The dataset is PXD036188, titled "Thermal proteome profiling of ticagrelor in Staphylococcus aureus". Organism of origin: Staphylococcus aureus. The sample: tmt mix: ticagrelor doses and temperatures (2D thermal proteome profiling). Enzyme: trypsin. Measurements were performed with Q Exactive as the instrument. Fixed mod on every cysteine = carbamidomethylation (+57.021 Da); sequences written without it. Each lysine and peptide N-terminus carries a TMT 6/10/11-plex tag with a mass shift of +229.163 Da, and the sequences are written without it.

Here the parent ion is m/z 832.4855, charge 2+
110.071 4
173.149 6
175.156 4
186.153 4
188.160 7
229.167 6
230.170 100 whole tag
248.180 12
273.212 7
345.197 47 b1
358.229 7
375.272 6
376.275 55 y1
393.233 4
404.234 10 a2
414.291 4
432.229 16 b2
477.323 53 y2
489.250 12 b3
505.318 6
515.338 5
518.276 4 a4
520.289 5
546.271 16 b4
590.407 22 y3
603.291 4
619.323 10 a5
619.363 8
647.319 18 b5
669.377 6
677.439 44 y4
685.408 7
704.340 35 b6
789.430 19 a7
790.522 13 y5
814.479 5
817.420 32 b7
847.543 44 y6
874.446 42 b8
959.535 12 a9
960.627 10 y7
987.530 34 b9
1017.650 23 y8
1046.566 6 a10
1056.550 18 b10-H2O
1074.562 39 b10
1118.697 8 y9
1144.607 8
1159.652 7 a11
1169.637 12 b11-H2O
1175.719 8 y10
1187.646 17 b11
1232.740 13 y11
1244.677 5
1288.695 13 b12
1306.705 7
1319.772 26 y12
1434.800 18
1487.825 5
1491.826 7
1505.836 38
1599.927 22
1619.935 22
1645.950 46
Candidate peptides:
#1 DSGGTGLGLSITK | 99%
Modifications: only the fixed ones | Share of listed intensity explained: 74% | Observed mass: 1662.956 Da